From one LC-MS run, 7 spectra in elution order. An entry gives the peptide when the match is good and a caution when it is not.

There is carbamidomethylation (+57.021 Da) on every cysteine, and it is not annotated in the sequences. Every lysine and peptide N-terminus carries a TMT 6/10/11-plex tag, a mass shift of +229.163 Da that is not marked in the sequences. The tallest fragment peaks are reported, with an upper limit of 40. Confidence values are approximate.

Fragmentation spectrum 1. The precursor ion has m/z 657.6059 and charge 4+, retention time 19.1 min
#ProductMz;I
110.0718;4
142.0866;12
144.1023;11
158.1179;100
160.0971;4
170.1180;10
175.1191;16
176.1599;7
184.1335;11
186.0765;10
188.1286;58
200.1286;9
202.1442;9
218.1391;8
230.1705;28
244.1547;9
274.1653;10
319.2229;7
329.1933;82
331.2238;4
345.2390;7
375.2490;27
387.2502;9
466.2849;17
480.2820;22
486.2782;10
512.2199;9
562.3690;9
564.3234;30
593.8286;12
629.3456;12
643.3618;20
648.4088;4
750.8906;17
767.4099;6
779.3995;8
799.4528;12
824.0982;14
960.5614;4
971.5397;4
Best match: GEKGEP(ox)GGAGADGVP(ox)GKDGPR
Confidence in the match: 40%
Fragment matches:
m/z 175.1191: y1
m/z 230.1705: cleaved tag
m/z 329.1933: y3
m/z 387.2502: b3^2
m/z 480.2820: b5^2
m/z 486.2782: y7^2
m/z 564.3234: y9^2
m/z 593.8286: b8^2
m/z 629.3456: b9^2
m/z 643.3618: int(P(ox)GKD)
m/z 750.8906: b12^2
m/z 779.3995: b13^2
m/z 971.5397: y7

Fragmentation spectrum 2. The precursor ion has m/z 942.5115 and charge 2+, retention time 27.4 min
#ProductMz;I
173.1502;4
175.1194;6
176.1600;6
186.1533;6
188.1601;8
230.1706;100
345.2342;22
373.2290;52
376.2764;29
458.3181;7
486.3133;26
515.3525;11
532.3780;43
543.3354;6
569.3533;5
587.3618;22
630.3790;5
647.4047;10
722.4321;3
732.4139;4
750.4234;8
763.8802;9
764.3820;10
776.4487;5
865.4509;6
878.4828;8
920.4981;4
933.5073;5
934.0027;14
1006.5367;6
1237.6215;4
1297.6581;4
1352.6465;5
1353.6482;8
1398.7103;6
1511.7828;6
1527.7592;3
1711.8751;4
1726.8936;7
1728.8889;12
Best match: E(me)LTYQTEEDRK
Confidence in the match: 90%
Modified residues: methylation on E1
Precursor mass error: +2.3 ppm
Intensity explained: 80%
Cleavages seen: 9 of 10
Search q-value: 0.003
Residues the ladder does not order: T6-E7
Fragment matches:
m/z 230.1706: cleaved tag
m/z 345.2342: a1
m/z 373.2290: b1
m/z 376.2764: y1
m/z 458.3181: a2
m/z 486.3133: b2
m/z 515.3525: y2-NH3
m/z 532.3780: y2
m/z 569.3533: b3-H2O
m/z 587.3618: b3
m/z 630.3790: y3-NH3
m/z 647.4047: y3
m/z 722.4321: a4
m/z 732.4139: b4-H2O
m/z 750.4234: b4
m/z 776.4487: y4
m/z 878.4828: b5
m/z 933.5073: prec-H2O^2
m/z 934.0027: prec-NH3^2
m/z 1006.5367: y6
m/z 1237.6215: b8
m/z 1297.6581: y8
m/z 1352.6465: b9
m/z 1398.7103: y9
m/z 1511.7828: y10

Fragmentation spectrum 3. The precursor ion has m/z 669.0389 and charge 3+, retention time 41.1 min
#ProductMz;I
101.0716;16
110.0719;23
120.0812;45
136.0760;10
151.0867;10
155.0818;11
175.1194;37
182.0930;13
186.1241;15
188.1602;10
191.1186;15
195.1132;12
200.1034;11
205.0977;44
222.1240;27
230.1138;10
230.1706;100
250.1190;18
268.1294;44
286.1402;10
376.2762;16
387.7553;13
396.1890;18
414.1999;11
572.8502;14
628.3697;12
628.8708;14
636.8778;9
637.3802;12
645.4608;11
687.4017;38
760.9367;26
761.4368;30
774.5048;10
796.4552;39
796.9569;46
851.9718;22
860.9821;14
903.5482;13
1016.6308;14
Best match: EDQEQLQEEIKR picked at isotope +2
Confidence in the match: 65%
Fragment matches:
m/z 101.0716: imm Q
m/z 175.1194: y1
m/z 230.1706: cleaved tag
m/z 387.7553: y4^2
m/z 572.8502: y7^2
m/z 628.3697: y8-NH3^2
m/z 628.8708: y8-NH3^2 M+1
m/z 636.8778: y8^2
m/z 637.3802: y8^2 M+1
m/z 645.4608: y3
m/z 774.5048: y4
m/z 903.5482: y5

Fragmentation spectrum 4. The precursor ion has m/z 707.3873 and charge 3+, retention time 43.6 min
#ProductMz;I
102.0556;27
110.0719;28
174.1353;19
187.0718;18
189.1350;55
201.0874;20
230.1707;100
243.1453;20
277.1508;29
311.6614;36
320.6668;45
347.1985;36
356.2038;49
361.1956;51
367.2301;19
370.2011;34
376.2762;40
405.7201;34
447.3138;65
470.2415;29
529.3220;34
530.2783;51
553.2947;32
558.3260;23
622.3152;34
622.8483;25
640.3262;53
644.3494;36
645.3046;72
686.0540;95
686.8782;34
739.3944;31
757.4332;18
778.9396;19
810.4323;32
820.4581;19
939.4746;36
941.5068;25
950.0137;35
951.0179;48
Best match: GQDDLKEQLAM(ox)VER(me)
Confidence in the match: 50%
Also possible: GQDDLKEQLAM(ox)VE(me)R [40%]
Organism: Mus musculus
Fragment matches for the first candidate:
m/z 102.0556: imm E
m/z 189.1350: y1
m/z 230.1707: cleaved tag
m/z 530.2783: b3
m/z 558.3260: b6^2
m/z 622.8483: b7^2
m/z 645.3046: b4
m/z 686.0540: prec-CH4SO^3
m/z 686.8782: b8^2
m/z 778.9396: b10^2
m/z 941.5068: y8-CH4SO

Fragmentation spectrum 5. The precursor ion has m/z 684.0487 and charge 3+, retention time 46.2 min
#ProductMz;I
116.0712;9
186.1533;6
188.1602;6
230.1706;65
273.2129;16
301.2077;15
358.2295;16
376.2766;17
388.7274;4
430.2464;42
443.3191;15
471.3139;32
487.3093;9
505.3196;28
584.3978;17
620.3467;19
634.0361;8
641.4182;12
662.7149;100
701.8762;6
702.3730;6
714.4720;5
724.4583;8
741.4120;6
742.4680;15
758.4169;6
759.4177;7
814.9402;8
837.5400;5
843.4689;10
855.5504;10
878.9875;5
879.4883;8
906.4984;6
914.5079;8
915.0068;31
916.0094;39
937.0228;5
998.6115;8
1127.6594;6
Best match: AGLLGTLE(me)EM(ox)RDEK
Confidence in the match: 85%
Also possible: AGLLGTLEE(me)M(ox)RDEK [5%]
Modified residues: methylation on E8 and oxidation on M10
Precursor mass error: +3.0 ppm
Intensity explained: 67%
Cleavages seen: 13 of 13
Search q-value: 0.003
Organism: Mus musculus
Residues the ladder does not order: none
Fragment matches for the first candidate:
m/z 230.1706: cleaved tag
m/z 273.2129: a1
m/z 301.2077: b1
m/z 358.2295: b2
m/z 376.2766: y1
m/z 388.7274: y4^2
m/z 443.3191: a3
m/z 471.3139: b3
m/z 487.3093: y2-H2O
m/z 505.3196: y2
m/z 584.3978: b4
m/z 620.3467: y3
m/z 641.4182: b5
m/z 662.7149: prec-CH4SO^3
m/z 714.4720: a6
m/z 724.4583: b6-H2O
m/z 742.4680: b6
m/z 759.4177: y4-NH3
m/z 837.5400: b7-H2O
m/z 855.5504: b7
m/z 998.6115: b8
m/z 1127.6594: b9

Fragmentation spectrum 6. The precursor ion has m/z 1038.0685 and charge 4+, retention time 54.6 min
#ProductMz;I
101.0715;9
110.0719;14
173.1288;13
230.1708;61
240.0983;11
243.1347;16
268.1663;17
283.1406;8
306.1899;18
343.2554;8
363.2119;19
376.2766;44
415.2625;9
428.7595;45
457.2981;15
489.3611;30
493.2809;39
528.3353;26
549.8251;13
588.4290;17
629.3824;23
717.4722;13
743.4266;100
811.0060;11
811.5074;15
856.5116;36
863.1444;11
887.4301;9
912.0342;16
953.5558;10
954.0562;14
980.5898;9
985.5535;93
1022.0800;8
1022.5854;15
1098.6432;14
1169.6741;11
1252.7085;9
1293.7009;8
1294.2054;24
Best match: LNATNIELATVQP(ox)GQNFHMFTKEELEEVIK picked at isotope +2
Confidence in the match: 65%
Also possible: LNATNIELATVQPGQNFHM(ox)FTKEELEEVIK picked at isotope +2 [20%]
Organism: Mus musculus
Fragment matches for the first candidate:
m/z 101.0715: imm Q
m/z 110.0719: imm H
m/z 230.1708: cleaved tag
m/z 243.1347: int(IE)
m/z 343.2554: b1
m/z 376.2766: y1
m/z 457.2981: b2
m/z 489.3611: y2
m/z 528.3353: b3
m/z 588.4290: y3
m/z 629.3824: b4
m/z 717.4722: y4
m/z 743.4266: b5
m/z 856.5116: b6
m/z 912.0342: y11^2
m/z 985.5535: b7
m/z 1098.6432: b8
m/z 1169.6741: b9
m/z 1252.7085: b10-H2O

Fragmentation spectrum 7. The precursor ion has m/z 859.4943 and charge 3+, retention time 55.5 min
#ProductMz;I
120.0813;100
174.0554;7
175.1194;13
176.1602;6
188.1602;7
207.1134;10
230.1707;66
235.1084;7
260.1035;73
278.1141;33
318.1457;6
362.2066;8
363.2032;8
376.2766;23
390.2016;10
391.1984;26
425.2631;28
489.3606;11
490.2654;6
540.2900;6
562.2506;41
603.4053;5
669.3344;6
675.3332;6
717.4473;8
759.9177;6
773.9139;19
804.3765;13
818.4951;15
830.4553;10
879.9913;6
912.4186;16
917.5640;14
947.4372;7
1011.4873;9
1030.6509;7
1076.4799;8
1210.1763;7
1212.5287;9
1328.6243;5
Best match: CGDLEE(me)ELKIVTNNLK
Confidence in the match: 85%
Modified residues: methylation on E6
Precursor mass error: +4.3 ppm
Intensity explained: 41%
Cleavages seen: 13 of 15
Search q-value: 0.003
Organism: Mus musculus
Residues the ladder does not order: G2-D3, L8-K9
Fragment matches:
m/z 230.1707: cleaved tag
m/z 362.2066: a1
m/z 376.2766: y1
m/z 390.2016: b1
m/z 489.3606: y2
m/z 562.2506: b3
m/z 603.4053: y3
m/z 675.3332: b4
m/z 717.4473: y4
m/z 773.9139: b9^2
m/z 804.3765: b5
m/z 818.4951: y5
m/z 830.4553: b10^2
m/z 879.9913: b11^2
m/z 917.5640: y6
m/z 947.4372: b6
m/z 1030.6509: y7
m/z 1076.4799: b7

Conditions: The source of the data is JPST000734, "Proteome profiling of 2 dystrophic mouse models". The sample analysed here came from Mus musculus. Sample conditions: strain: C57BL/6 background; material: tibialis anterior muscle; health: mixed: healthy and Duchenne muscular dystrophy models; time: 80 weeks of age; multiplexed genotypes: wild type, mdx, mdx52 (3 mice each); fraction: IEF fraction 66. Cleaved with trypsin. Mass spectrometer Q Exactive, fragmentation HCD.